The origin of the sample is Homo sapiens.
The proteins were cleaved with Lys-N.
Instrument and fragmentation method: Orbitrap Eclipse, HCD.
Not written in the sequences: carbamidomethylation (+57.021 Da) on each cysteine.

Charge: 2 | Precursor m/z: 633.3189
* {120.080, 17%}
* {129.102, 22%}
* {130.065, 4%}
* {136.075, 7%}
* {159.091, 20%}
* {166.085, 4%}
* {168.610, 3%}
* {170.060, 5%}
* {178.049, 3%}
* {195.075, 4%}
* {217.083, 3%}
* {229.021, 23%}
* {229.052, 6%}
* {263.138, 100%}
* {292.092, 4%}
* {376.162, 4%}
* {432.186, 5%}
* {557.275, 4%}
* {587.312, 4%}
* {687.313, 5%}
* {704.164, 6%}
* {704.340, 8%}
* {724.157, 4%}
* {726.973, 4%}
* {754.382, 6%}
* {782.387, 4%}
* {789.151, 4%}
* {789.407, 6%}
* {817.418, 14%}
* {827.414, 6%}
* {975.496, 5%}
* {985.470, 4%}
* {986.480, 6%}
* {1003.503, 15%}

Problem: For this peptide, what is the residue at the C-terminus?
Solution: Residue: phenylalanine (F).

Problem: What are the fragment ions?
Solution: y2+ (263.138), immonium W (159.091), immonium F (120.080), b8+ (1003.503), b7+ (817.418), b6+ (704.340), b8-NH3+ (986.480), b6-NH3+ (687.313), NNF internal (376.162), b5+ (557.275), y1+ (166.085), b8-H2O+ (985.470)

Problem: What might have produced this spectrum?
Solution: KEANNFLWPF
Probability: 99%